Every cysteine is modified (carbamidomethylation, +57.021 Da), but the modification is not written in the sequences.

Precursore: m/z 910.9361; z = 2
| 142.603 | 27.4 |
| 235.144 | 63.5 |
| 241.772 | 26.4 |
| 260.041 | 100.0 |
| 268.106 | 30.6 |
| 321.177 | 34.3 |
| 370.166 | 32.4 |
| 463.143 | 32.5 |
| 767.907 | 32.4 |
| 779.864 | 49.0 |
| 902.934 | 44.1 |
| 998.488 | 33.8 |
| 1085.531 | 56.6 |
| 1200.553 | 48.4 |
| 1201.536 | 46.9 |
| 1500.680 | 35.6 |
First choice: VYSGTLDSGSYVRN[Deamidated]SSK
Confidence: probable, 90%
Competing matches: none found
Modified residues: deamidation on N14; Formula: C77H121N21O30; Intensity explained: 46%; From protein: Elongation factor G (fusA, A0ABN3ZF15); Taxon: Bacillus atrophaeus; Observed mass: 1819.858 Da
Labelled peaks: 235.144 = a2, 321.177 = y3, 779.864 = y15 2+, 998.488 = y9, 1085.531 = y10, 1200.553 = y11, 1500.680 = b14

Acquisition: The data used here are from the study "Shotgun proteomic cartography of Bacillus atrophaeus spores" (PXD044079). The sample originates from Bacillus atrophaeus ATCC 9372. Conditions of this sample: strain: ATCC 9372; material: spores; extract: SDS-PAGE single band, trypsin digest. The protease used was trypsin. Source instrument: Q Exactive HF.